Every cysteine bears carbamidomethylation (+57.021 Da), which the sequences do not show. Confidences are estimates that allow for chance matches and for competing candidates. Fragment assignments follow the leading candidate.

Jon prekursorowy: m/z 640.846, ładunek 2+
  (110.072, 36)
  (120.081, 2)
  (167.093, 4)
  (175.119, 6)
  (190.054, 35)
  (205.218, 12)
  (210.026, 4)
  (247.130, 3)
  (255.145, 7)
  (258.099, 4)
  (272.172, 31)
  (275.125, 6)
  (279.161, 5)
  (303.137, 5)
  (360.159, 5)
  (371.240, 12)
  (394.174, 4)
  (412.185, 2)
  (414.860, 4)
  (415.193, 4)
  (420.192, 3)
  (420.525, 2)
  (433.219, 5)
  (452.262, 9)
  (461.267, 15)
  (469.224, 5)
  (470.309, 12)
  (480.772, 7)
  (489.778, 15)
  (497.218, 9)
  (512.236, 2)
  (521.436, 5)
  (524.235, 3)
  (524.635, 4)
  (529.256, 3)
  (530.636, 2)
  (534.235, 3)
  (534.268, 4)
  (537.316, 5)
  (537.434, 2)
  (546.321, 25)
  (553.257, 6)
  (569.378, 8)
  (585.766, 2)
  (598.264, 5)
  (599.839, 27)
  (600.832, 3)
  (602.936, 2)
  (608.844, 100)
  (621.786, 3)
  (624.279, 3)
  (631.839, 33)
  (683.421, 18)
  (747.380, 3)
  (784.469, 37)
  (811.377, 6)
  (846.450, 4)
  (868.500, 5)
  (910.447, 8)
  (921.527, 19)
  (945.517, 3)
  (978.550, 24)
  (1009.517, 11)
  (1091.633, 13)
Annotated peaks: 110.07: imm H; 175.12: y1; 190.05: b1; 255.15: y2-NH3; 272.17: y2; 303.14: b2; 360.16: b3; 371.24: y3; 433.22: b4-CH4SO; 452.26: y8-H2O 2+; 461.27: y8 2+; 469.22: a4; 470.31: y4; 480.77: y9-H2O 2+; 489.78: y9 2+; 497.22: b4; 534.27: b5-CH4SO; 537.32: y10-H2O 2+; 546.32: y10 2+; 569.38: y5; 598.26: b5; 608.84: parent-CH4SO 2+; 631.84: parent-H2O 2+; 683.42: y6; 747.38: b7-CH4SO; 784.47: y7; 811.38: b7; 846.45: b8-CH4SO; 910.45: b8; 921.53: y8; 945.52: b9-CH4SO; 978.55: y9; 1009.52: b9; 1091.63: y10
Top candidate: (ac)-M(ox)IGHTNVVVPR [near certain, 99%]
Mods: acetylation on the N-terminus and oxidation on M1
Elemental formula: C55H93N17O16S
Calculated monoisotopic mass: 1279.6707 Da
Backbone bonds with an ion: 10 of 10
Precursor neutral mass: 1279.677 Da

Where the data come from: Taxonomy: Homo sapiens. Sample details: strain: U2OS; material: cells; method: Q Exactive HF; fraction: F4. Fragmentation technique: HCD.